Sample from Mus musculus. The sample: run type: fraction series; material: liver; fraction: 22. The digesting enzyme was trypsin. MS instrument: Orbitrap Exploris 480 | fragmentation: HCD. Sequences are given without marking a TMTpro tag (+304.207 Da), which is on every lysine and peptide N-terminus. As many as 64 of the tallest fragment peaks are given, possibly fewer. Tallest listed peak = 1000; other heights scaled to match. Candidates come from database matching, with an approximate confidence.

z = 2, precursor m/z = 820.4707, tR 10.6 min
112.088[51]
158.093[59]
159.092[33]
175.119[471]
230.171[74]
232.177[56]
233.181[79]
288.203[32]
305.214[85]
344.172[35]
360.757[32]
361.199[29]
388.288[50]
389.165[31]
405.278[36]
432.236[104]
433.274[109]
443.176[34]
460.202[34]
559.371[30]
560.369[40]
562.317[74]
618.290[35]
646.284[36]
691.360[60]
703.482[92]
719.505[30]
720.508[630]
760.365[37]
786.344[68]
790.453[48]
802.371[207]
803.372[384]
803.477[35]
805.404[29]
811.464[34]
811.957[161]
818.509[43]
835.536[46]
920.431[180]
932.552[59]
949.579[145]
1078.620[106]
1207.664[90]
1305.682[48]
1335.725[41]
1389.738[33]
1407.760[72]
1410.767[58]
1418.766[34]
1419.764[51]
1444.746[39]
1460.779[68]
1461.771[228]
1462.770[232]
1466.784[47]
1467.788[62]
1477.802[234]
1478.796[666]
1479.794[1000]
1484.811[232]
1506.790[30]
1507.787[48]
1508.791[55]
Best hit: QEENDKLR (99%)
Elemental formula: C57[13C]14H120N16[15N]4O23 | Theoretical neutral mass: 1638.9186 Da | Error: +5.0 ppm | Intensity explained: 35% | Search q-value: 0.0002 | From protein: Spectrin alpha chain, non-erythrocytic 1 (Sptan1, P16546) | Taxon: Mus musculus | Measured neutral mass: 1638.927 Da
Marked peaks: 175.12 y1 | 288.20 y2 | 720.51 y3 | 835.54 y4 | 949.58 y5 | 1078.62 y6 | 1207.66 y7 | 433.27 b1 | 562.32 b2 | 691.36 b3 | 805.40 b4 | 920.43 b5 | 158.09 y1-NH3 | 703.48 y3-NH3 | 818.51 y4-NH3 | 932.55 y5-NH3 | 405.28 a1 | 811.46 precursor-H2O++ | 811.96 precursor-NH3++ | 112.09 immonium R-NH3 | 305.21 whole tag